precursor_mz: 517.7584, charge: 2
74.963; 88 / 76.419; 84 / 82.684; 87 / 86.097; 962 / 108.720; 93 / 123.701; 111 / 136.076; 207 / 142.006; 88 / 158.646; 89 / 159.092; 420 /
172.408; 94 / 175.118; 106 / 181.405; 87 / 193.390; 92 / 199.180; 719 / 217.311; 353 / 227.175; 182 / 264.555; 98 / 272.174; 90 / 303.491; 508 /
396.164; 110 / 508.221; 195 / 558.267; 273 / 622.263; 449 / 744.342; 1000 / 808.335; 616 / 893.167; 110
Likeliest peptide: LLWNDAM[Oxidation]R 99%
PTMs: oxidation on M7 | Formula: C45H71N13O13S | Calculated mass: 1033.5015 Da | Precursor mass error: +0.7 ppm | Backbone bonds with an ion: 4 of 7 | Stretches of unproven order: D5-M7
Ion assignments:
74.963; 88 "?" / 76.419; 84 "?" / 82.684; 87 "?" / 86.097; 962 "imm(L/I)" / 108.720; 93 "?" / 123.701; 111 "?" / 136.076; 207 "?" / 142.006; 88 "?" / 158.646; 89 "?" / 159.092; 420 "imm(W)" /
172.408; 94 "?" / 175.118; 106 "y1+" / 181.405; 87 "?" / 193.390; 92 "?" / 199.180; 719 "a2+" / 217.311; 353 "?" / 227.175; 182 "b2+" / 264.555; 98 "?" / 272.174; 90 "?" / 303.491; 508 "?" /
396.164; 110 "y6-NH3++" / 508.221; 195 "y4+" / 558.267; 273 "y5-CH4SO+" / 622.263; 449 "y5+" / 744.342; 1000 "y6-CH4SO+" / 808.335; 616 "y6+" / 893.167; 110 "?"

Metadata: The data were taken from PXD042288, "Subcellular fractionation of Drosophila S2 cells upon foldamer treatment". Sample from Drosophila melanogaster. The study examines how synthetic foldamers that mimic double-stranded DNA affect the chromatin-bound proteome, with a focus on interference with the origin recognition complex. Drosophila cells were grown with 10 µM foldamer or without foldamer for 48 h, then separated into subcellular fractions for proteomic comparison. Recorded for this sample: material: cultured cells; medium: Schneider's Drosophila medium; time: 48 h. The protein sample was treated with trypsin for digestion. MS2 spectra: HCD, acquired on Q Exactive HF.